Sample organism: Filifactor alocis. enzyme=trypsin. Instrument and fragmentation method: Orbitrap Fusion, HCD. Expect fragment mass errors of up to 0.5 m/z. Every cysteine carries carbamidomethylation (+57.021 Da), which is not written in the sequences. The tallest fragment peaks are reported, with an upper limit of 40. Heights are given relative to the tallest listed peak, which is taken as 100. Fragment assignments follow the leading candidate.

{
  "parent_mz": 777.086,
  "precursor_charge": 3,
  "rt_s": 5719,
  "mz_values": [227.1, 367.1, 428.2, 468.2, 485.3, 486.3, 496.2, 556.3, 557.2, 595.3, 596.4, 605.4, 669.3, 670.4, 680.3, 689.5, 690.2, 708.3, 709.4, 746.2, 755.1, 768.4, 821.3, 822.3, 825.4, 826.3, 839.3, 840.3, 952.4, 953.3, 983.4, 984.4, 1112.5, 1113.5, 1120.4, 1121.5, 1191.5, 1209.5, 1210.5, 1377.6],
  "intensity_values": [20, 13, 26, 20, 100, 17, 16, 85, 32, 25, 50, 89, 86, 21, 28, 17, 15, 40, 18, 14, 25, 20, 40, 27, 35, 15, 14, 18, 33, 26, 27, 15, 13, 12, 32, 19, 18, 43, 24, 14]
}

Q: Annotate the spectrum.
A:
428.2	y(4)
485.3	y(5)
556.3	y(6)
669.3	y(7)
768.4	y(8)
825.4	y(9)
983.4	y(11)
1112.5	y(12)
1209.5	y(13)
605.4	y(13)²⁺
1377.6	y(15)
689.5	y(15)²⁺
755.1	y(16)²⁺
496.2	b(5)
595.3	b(6)
708.3	b(7)
821.3	b(8)
952.4	b(9)
1120.4	b(11)
596.4	y(13)-H2O²⁺
690.2	b(7)-H2O
680.3	a(7) or y(15)-H2O²⁺
486.3	y(5) 13C
557.2	y(6) 13C
670.4	y(7) 13C
709.4	b(7) 13C
822.3	b(8) 13C
826.3	y(9) 13C
984.4	y(11) 13C
1121.5	b(11) 13C
1210.5	y(13) 13C

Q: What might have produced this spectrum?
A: FGAGYVIIMPAPEGTGVLAGGPVR [confident]

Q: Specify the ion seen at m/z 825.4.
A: The peak at m/z 825.4 belongs to y(9), i.e. the last 9 residues (GVLAGGPVR), charge 1+.

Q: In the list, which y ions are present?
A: y4, y5, y6, y7, y8, y9, y11, y12, y13, y15 and y16.

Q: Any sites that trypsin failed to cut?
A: Zero.

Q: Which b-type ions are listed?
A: b5, b6, b7, b8, b9 and b11.